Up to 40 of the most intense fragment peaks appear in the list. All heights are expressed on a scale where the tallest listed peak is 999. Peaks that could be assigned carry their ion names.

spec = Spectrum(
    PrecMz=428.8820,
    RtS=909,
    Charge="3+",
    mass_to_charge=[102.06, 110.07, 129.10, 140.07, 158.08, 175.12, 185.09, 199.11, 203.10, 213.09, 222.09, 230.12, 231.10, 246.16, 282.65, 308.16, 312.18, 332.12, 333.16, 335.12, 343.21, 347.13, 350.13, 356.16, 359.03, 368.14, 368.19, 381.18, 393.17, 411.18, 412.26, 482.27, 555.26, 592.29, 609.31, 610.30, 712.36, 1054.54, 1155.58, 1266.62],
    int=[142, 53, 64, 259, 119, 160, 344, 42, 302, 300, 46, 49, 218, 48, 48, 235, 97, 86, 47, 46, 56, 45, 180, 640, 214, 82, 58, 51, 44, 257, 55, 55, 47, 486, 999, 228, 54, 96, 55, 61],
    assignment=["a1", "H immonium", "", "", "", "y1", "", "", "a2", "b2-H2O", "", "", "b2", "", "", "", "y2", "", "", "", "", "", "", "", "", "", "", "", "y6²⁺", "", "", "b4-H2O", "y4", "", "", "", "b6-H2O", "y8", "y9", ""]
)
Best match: ETLRTENEHR
Confidence in the match: near certain, 99%
Modifications: none
Molecular formula: C51H85N19O20
Monoisotopic mass: 1283.6218 Da
Intensity explained: 25%
Cleavages seen: 6 of 9
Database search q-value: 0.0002
Order not shown by the fragments: L3-R4, T5-E6, N7-E8

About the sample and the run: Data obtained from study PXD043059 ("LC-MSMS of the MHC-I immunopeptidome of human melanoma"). organism=Homo sapiens. Sample details: extract: MHC class I immunoprecipitated peptides. Undigested sample; no protease applied. Mass spectrometer: orbitrap.